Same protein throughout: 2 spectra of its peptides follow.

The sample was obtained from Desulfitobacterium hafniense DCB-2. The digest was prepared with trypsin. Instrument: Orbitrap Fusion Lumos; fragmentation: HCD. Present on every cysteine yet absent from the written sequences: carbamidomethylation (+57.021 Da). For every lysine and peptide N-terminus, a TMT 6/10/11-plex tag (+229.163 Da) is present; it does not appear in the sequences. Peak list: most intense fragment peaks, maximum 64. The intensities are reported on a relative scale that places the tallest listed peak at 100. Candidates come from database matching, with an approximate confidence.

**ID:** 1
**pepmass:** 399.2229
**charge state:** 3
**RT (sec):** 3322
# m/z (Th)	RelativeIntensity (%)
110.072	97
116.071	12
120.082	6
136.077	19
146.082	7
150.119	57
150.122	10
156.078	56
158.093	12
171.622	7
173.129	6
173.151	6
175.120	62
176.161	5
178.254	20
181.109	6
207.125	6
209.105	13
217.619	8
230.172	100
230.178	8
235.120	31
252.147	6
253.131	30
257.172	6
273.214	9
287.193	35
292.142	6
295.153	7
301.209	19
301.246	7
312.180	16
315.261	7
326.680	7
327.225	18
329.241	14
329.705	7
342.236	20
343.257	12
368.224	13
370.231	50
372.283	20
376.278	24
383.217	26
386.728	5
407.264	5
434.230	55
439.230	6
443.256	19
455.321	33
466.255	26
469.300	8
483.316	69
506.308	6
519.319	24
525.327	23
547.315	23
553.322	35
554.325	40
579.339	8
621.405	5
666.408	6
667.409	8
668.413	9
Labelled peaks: 175.120 (y1) | 312.180 (y2) | 383.217 (y3) | 327.225 (b1) | 553.322 (b3) | 666.408 (b4) | 158.093 (y1-NH3) | 295.153 (y2-NH3) | 466.255 (y4-CH4SO) | 579.339 (y5-CH4SO) | 525.327 (a3) | 110.072 (imm. H) | 230.172 (cleaved tag)
Best candidate: PPELM(ox)AHR
Confidence: high, 99%

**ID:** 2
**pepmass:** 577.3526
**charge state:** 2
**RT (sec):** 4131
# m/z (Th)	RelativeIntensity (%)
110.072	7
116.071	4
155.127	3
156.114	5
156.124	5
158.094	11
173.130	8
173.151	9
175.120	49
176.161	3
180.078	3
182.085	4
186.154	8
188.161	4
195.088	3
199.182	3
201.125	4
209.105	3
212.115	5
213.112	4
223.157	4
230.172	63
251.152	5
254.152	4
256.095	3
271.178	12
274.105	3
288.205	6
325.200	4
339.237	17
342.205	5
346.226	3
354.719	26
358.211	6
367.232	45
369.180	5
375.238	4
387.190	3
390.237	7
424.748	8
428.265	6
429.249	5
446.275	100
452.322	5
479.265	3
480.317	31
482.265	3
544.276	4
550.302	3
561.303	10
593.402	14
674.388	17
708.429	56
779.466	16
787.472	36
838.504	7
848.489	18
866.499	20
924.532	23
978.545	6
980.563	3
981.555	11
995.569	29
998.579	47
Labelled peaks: 175.120 (y1) | 288.205 (y2) | 375.238 (y3) | 446.275 (y4) | 561.303 (y5) | 674.388 (y6) | 787.472 (y7) | 367.232 (b1) | 480.317 (b2) | 593.402 (b3) | 708.429 (b4) | 354.719 (b4++) | 779.466 (b5) | 390.237 (b5++) | 866.499 (b6) | 158.094 (y1-NH3) | 271.178 (y2-NH3) | 358.211 (y3-NH3) | 428.265 (y4-H2O) | 429.249 (y4-NH3) | 544.276 (y5-NH3) | 848.489 (b6-H2O) | 424.748 (b6-H2O++) | 339.237 (a1) | 452.322 (a2) | 838.504 (a6) | 173.130 (internal-SI-CO) | 201.125 (internal-SI) | 256.095 (internal-DAS-H2O) | 274.105 (internal-DAS) | 342.205 (internal-LLD) | 387.190 (internal-LDAS) | 110.072 (imm. H) | 230.172 (cleaved tag)
Best candidate: HLLDASIR
Confidence: high, 99%

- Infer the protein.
  Nicotinate-nucleotide--dimethylbenzimidazole phosphoribosyltransferase (cobT, B8G2F3).

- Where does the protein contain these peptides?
  PPELMAHR (140-147), HLLDASIR (344-351).

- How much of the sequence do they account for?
  covered=16; length=368 residues; coverage=4%